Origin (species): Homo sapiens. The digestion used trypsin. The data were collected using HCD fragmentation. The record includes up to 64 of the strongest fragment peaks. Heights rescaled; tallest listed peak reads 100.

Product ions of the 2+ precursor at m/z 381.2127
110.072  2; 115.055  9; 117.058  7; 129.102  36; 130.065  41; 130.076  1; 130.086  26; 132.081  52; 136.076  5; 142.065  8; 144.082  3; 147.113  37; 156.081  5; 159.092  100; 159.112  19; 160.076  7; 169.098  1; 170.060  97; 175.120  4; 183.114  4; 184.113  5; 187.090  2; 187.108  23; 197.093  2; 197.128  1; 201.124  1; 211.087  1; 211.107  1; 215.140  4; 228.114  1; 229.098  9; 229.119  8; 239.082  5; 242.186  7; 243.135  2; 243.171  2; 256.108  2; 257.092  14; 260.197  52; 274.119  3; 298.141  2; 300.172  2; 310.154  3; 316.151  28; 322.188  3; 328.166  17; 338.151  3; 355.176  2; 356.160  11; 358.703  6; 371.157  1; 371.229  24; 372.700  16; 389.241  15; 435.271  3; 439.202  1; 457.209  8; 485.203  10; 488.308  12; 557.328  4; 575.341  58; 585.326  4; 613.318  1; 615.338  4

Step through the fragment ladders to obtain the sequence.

The precursor ion at m/z 381.2127 carries charge 2+, so its neutral mass is 760.411 Da.

The y ions, taken from the C-terminus, build up from water plus a proton (19.018):
y1 147.113: +128.095 = K
y2 260.197: +113.084 = L/I
y3 389.241: +129.044 = E
y4 488.308: +99.067 = V
y5 575.341: +87.033 = S
MH+ exceeds the last y ion by 186.08, corresponding to W

The matching sequence is WSVELK, which has a calculated mass of 760.412 Da. The ladders do not distinguish L from I.

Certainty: confident
Assignments: y1 at 147.11, y2 at 260.20, y3 at 389.24, y4 at 488.31, y5 at 575.34, b2 at 274.12, y1-H2O at 129.10, y1-NH3 at 130.09, y2-H2O at 242.19, y2-NH3 at 243.17, y3-H2O at 371.23, y5-H2O at 557.33, b2-H2O at 256.11, b3-H2O at 355.18, parent-NH3++ at 372.70, int(SV-CO) at 159.11, int(SV-H2O) at 169.10, int(SV) at 187.11, int(VE-CO) at 201.12, int(VE-H2O) at 211.11, int(EL-CO) at 215.14, int(VE) at 229.12, int(EL) at 243.14, int(SVE-H2O) at 298.14, int(SVE) at 316.15, W immonium at 159.09